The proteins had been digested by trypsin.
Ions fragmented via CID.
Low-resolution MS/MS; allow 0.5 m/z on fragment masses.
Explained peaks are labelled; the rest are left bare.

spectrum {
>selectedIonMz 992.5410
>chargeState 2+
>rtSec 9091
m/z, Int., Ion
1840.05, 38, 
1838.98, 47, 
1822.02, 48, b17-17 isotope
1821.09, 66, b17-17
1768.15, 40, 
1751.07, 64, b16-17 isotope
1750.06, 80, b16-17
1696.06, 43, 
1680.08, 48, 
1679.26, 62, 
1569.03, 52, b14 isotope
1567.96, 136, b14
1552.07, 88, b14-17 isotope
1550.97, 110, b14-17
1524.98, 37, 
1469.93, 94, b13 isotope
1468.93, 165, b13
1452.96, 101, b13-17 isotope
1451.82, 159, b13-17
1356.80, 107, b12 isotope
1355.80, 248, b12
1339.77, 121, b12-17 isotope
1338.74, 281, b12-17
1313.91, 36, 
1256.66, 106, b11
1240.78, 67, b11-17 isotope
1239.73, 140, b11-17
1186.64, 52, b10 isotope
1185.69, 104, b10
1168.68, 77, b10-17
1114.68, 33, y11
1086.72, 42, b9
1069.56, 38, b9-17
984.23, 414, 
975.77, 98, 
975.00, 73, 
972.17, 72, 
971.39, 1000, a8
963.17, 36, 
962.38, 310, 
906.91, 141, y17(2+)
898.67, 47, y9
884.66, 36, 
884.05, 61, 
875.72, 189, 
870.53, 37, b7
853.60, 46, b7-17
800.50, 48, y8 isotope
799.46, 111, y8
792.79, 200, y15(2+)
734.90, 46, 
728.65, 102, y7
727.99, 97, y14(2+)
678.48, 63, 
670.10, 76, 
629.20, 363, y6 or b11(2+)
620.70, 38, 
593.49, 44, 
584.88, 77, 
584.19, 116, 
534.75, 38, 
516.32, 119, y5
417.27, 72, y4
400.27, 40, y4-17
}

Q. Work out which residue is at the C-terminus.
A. Lysine (K)

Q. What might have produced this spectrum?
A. (+43.01)-EVEEALRESVAVIVQAAK
Probability: 0.85

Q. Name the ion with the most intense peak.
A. m/z 971.39 is assigned as a8, that is, the first 8 residues (EVEEALRE), charge 1+, minus CO.

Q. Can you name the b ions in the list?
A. b7, b9, b10, b11, b12, b13 and b14.

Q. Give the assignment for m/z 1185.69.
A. The ion b10 gives the peak at m/z 1185.69; it corresponds to the first 10 residues (EVEEALRESV), charge 1+.

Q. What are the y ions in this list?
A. y4, y5, y7, y8, y9, y11, y14, y15 and y17.